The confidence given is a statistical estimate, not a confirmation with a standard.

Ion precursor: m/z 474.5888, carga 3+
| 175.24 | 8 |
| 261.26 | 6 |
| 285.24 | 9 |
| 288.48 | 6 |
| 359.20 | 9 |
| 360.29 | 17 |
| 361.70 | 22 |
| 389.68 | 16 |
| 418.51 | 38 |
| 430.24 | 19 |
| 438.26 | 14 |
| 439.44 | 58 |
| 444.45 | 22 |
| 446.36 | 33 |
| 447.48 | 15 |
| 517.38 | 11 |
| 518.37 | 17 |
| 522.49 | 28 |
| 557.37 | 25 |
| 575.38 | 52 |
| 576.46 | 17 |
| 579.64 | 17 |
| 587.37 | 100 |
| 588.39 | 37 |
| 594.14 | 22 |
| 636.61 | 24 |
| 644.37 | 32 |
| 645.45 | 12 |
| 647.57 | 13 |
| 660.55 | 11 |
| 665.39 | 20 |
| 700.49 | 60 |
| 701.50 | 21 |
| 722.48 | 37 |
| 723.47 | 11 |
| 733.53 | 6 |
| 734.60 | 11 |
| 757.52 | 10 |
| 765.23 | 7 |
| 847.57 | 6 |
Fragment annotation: 575.38 -> y4 | 288.48 -> y4(2+) | 722.48 -> y5 +F | 361.70 -> y5(2+) | 418.51 -> y6(2+) +L | 587.37 -> b5 | 700.49 -> b6 +L | 847.57 -> b7 +F | 517.38 -> b8(2+) +E[Carbamidomethyl] | 557.37 -> y4-18 | 285.24 -> b5-18(2+) | 576.46 -> y4 iso1 | 588.39 -> b5 iso1 | 701.50 -> b6 iso1 | 723.47 -> y5 iso1
Plausible peptides:
#1 RAPFDLFE[Carbamidomethyl]NKK (0.25)
#2 RAPFDLFENK[Carbamidomethyl]K (0.10)
Measured neutral mass: 1420.745 Da

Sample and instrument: Organism(s): Homo sapiens. Recorded for this sample: strain: MDA-MB-231; material: cells; extract: avidin pulldown of biotinylated proteins. Enzyme: trypsin. Instrument = LTQ Orbitrap Velos. Fragment masses are of low resolution, good to about 0.5 m/z.